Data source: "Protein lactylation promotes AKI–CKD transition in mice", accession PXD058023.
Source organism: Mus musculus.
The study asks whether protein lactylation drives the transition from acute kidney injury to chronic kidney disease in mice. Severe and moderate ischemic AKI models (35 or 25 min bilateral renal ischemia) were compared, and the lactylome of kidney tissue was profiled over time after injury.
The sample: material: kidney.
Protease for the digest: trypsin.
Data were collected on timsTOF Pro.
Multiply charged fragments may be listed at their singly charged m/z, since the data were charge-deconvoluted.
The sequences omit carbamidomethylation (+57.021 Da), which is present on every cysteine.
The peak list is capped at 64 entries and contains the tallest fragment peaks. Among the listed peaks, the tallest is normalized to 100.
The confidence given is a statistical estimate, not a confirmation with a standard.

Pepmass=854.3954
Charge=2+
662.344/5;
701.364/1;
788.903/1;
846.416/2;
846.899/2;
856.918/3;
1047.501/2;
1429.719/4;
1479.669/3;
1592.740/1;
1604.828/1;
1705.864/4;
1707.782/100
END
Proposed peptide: DIDGHMVCLDK(hib)YR, 30%
Neutral mass: 1706.776 Da
Marked peaks: 1707.78 precursor+ | 1479.67 y11+ | 1592.74 y12+